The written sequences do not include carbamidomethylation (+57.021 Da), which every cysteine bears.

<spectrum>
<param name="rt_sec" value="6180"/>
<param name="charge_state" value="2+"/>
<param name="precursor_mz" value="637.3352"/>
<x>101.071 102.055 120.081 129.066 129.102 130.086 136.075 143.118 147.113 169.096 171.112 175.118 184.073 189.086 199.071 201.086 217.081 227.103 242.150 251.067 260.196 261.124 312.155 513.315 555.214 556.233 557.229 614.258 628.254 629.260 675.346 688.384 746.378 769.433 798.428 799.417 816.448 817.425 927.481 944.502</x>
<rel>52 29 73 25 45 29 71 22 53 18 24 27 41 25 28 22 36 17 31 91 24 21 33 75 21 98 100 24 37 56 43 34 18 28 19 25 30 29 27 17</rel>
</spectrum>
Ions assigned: 101.071 -> Imm-Q | 102.055 -> Imm-E | 129.102 -> y1-H2O | 130.086 -> y1-NH3 | 147.113 -> y1 | 189.086 -> a2 | 199.071 -> b2-H2O | 217.081 -> b2 | 260.196 -> y2 | 312.155 -> b3-H2O | 688.384 -> y6 | 798.428 -> y7-H2O | 799.417 -> y7-NH3 | 816.448 -> y7 | 927.481 -> y8-NH3 | 944.502 -> y8
Candidate peptides:
  DTLQQAEDLLK	confident
Formula: C54H92N14O21
Share of listed intensity explained: 33%
Source protein: Uncharacterized protein (D9Q98_008424, A0A9D4YT24)
Location: 110-120
Measured neutral mass: 1272.656 Da
Order not shown by the fragments: D1-T2, A6-L9

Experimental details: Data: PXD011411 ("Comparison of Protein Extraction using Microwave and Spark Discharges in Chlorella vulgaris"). The sample was obtained from Chlorella vulgaris. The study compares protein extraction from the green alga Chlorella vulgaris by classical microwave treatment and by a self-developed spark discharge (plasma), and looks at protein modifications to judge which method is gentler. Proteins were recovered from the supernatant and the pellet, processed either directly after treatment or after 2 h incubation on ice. Conditions of this sample: material: whole cells; treatment: spark discharge; extract: pellet; time: directly processed. enzyme=trypsin. Instrument = Q Exactive; fragmentation = HCD.